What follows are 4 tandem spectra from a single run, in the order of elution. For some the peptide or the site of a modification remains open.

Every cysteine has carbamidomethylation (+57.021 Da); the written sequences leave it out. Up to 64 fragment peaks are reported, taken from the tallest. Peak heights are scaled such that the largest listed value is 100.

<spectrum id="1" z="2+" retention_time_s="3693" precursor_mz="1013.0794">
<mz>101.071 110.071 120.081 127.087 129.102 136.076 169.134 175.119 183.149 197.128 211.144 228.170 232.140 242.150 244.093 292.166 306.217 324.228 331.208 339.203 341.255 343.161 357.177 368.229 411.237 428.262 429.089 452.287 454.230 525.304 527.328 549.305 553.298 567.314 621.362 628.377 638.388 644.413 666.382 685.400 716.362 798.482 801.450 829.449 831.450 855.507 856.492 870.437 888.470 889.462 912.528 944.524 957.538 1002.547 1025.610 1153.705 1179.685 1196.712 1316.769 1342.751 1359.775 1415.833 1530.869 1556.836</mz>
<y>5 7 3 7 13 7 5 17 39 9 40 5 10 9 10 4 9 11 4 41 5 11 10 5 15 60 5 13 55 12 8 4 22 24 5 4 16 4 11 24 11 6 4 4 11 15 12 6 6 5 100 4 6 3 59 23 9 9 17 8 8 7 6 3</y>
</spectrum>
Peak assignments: 101.07: immonium Q, 136.08: immonium Y, 169.13: int(VP-CO), 175.12: y1, 183.15: a2, 197.13: int(VP), 211.14: b2, 232.14: y2, 242.15: int(LQ), 244.09: int(QD), 306.22: b3-H2O, 324.23: b3, 331.21: y3, 339.20: int(PLQ), 343.16: int(QDV), 357.18: int(LQD), 411.24: y4-NH3, 428.26: y4, 452.29: b4, 454.23: int(PLQD), 527.33: y5, 549.31: b5-H2O, 553.30: int(PLQDV), 567.31: b5, 628.38: y6, 638.39: a6, 666.38: b6, 685.40: y7, 716.36: int(PLQDVY), 798.48: y8, 801.45: a7, 829.45: b7, 855.51: y9, 912.53: y10, 1025.61: y11, 1179.69: y12-NH3, 1196.71: y12, 1342.75: y13-NH3, 1359.78: y13, 1556.84: y15-NH3
Assignment: LPLQDVYK[Carbamyl]IGGIGTVPVGR [very high]
Formula: C92H153N25O26; Intensity explained: 80%

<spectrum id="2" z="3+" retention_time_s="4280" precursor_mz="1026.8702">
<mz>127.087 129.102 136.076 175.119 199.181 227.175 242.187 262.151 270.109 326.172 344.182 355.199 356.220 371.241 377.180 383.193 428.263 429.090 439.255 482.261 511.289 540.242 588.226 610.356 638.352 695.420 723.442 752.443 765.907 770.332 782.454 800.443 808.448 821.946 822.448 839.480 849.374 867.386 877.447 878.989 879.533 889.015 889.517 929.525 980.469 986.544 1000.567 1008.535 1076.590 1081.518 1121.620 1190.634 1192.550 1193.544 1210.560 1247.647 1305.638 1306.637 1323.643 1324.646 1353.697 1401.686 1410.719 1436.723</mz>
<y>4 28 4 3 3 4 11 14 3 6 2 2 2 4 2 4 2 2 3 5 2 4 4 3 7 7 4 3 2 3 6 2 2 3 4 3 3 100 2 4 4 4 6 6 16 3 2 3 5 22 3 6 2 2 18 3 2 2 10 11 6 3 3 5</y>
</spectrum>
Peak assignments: 136.08: immonium Y, 175.12: y1, 199.18: int(LI-CO), 227.18: int(LI), 242.19: b2, 262.15: y2, 270.11: int(PGD), 326.17: int(LET-H2O), 344.18: int(LET), 356.22: int(ILE), 377.18: y3, 383.19: int(PGDL), 482.26: int(PGDLV), 511.29: b5, 540.24: y4, 723.44: b7, 770.33: y6, 821.95: b15++, 822.45: b15++ 13C, 849.37: y7-H2O, 867.39: y7, 879.53: b9, 980.47: y8, 1081.52: y9, 1192.55: y10-H2O, 1193.54: y10-NH3, 1210.56: y10, 1305.64: y11-H2O, 1306.64: y11-H2O 13C, 1323.64: y11, 1324.65: y11 13C, 1436.72: y12
Assignment: LKPGDLVGVNK[Carbamyl]DSYLILETLPTEYDSR [very high]
Formula: C137H220N34O46; Intensity explained: 67%

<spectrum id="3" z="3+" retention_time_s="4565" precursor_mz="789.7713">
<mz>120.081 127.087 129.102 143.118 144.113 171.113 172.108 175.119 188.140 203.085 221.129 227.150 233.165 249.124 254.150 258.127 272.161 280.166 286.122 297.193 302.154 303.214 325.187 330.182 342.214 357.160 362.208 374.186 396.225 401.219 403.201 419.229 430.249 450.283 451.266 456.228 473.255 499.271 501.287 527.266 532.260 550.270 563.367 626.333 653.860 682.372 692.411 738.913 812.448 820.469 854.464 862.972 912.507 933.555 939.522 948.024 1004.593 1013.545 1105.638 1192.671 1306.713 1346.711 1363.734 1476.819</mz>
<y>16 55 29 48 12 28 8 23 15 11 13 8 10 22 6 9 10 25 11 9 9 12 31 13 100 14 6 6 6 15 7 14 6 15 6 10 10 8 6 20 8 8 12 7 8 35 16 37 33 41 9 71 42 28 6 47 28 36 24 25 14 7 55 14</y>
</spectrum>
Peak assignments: 120.08: immonium F, 143.12: int(AV-CO), 171.11: int(AV), 175.12: y1, 203.09: int(MA), 221.13: int(TF-CO), 249.12: int(TF), 254.15: int(AVT-H2O), 272.16: int(AVT), 302.15: int(MAV), 303.21: y2, 325.19: b3-NH3, 342.21: b3, 362.21: int(TFI), 403.20: int(MAVT), 419.23: int(AVTF), 430.25: int(KMAV), 450.28: y3, 456.23: b4-NH3, 473.26: b4, 527.27: b5-NH3, 563.37: y4, 626.33: b6-NH3, 653.86: y11++, 682.37: y12++, 692.41: y5, 738.91: y13++, 812.45: y14++, 820.47: y6, 854.46: y15-NH3++, 862.97: y15++, 912.51: y16++, 933.56: y7, 948.02: y17++, 1004.59: y8, 1013.55: y18++, 1105.64: y9, 1192.67: y10, 1306.71: y11, 1346.71: y12-NH3, 1363.73: y12, 1476.82: y13
Assignment: [Carbamyl]-GLKMAVTFIGNSTAIQELFKR [low] or GLK[Carbamyl]MAVTFIGNSTAIQELFKR [very low]

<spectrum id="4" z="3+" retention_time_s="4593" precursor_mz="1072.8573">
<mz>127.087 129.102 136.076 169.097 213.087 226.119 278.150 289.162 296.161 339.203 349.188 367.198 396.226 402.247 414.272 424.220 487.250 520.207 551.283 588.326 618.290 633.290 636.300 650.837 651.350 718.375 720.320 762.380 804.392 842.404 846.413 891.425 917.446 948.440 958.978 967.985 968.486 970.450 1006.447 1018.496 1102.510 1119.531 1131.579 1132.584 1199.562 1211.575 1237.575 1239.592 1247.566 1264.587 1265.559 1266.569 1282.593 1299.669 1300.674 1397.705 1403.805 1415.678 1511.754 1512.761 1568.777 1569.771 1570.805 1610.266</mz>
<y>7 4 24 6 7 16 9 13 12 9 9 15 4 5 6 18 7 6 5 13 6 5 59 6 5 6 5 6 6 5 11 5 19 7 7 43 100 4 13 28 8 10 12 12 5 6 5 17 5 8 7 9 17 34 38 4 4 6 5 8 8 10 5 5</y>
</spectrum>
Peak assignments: 136.08: immonium Y, 226.12: int(AGP), 278.15: int(PPT-H2O), 289.16: y3, 296.16: int(PPT), 367.20: int(PPTA), 402.25: y4, 424.22: int(PPTAG), 487.25: b4, 520.21: int(FQED), 588.33: y5, 633.29: b10-NH3++, 762.38: b6, 846.41: y7, 891.43: b7, 917.45: y8, 958.98: y19-H2O++, 967.99: y19++, 1006.45: b8, 1018.50: y9, 1102.51: b9-NH3, 1119.53: b9, 1131.58: y10, 1132.58: y10 13C, 1264.59: b10-H2O, 1265.56: b10-NH3, 1266.57: b10-NH3 13C, 1282.59: b10, 1299.67: y12, 1300.67: y12 13C, 1511.75: y14, 1512.76: y14 13C, 1568.78: y15, 1569.77: y15 13C
Assignment: [Carbamyl]-KSDLFQEDLYPPTAGPDPALTAEEWLGGR [very high]
Formula: C144H214N36O48; Intensity explained: 58%

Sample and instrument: Organism(s): Homo sapiens. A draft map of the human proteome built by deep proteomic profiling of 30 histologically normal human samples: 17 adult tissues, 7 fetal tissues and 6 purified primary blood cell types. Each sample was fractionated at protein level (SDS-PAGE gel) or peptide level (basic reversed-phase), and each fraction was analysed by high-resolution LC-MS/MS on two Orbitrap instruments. Sample details: clinical group: histologically normal; time: adult; material: CD4+ T cells; extract: SDS-PAGE gel protein fractionation; method: gel fractionation, LTQ Orbitrap Velos; fraction: 27. The proteins underwent trypsin digestion. For these spectra the fragmentation method was HCD.